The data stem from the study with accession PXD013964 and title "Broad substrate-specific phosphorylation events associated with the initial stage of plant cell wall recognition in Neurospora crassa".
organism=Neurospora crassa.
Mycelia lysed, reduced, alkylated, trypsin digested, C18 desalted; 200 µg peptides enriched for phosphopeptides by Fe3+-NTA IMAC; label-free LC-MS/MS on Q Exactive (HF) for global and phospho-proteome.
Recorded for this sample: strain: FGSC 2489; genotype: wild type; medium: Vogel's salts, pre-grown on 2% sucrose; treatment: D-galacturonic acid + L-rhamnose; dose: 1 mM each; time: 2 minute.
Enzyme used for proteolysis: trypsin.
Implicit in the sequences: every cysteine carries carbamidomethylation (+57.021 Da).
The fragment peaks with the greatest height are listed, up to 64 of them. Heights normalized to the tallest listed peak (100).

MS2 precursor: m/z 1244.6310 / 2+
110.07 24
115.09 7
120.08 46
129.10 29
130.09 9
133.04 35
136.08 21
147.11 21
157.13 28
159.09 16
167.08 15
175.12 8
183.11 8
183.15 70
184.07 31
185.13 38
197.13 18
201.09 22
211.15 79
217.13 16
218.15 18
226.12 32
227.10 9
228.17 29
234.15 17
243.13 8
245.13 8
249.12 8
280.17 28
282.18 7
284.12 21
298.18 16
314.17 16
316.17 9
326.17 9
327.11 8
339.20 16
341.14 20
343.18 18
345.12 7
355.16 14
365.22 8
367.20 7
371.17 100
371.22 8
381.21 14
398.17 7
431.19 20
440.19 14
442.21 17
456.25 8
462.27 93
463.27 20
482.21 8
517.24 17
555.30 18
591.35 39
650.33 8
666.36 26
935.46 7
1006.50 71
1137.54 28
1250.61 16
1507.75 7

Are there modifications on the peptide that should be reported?
No reportable modification.

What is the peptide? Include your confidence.
  ALEPLCPSISAVIMPQDGFPFAK: 0.99

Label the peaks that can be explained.
| m/z | ion |
|---|---|
| 147.11 | y1 |
| 218.15 | y2 |
| 365.22 | y3 |
| 462.27 | y4 |
| 666.36 | y6 |
| 1006.50 | y9 |
| 1137.54 | y10 |
| 1250.61 | y11 |
| 1507.75 | y14 |
| 185.13 | b2 |
| 314.17 | b3 |
| 129.10 | y1-H2O |
| 130.09 | y1-NH3 |
| 157.13 | a2 |
| 280.17 | int PSI-H2O |
| 298.18 | int PSI |
| 316.17 | int PFA |
| 327.11 | int CPS-H2O |
| 341.14 | int PQD |
| 345.12 | int CPS |
| 371.17 | int PLC |
| 398.17 | int PQDG |
| 120.08 | imm F |
| 133.04 | imm C(cam) |

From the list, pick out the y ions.
y1, y2, y3, y4, y6, y9, y10, y11 and y14.

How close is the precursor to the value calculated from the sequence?
theoretical_mz=1244.6344; error=-2.7 ppm.